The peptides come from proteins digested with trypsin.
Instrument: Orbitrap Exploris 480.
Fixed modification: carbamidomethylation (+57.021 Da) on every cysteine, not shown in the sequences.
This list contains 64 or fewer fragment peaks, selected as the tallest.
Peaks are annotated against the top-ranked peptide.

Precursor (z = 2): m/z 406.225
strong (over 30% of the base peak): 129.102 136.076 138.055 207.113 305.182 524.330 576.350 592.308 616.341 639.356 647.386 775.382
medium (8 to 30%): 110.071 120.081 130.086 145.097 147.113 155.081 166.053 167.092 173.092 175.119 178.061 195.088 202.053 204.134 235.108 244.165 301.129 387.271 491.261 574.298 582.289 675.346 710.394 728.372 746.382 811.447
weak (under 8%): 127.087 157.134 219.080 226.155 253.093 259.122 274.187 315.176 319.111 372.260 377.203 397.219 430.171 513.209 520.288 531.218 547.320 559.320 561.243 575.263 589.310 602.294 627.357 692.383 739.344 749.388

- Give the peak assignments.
  175.119	y1
274.187	y2
387.271	y3
524.330	y4
639.356	y5
710.394	y6
173.092	b2
692.383	y6-H2O
155.081	b2-H2O
145.097	a2
397.219	precursor-H2O^2+
811.447	precursor
110.071	imm(H)

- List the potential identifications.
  {"TADHLVR": 0.99}

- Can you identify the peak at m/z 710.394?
  What appears at m/z 710.394 is y6, namely the last 6 residues (ADHLVR), charge 1+.

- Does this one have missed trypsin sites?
  No.

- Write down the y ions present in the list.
  y1, y2, y3, y4, y5 and y6.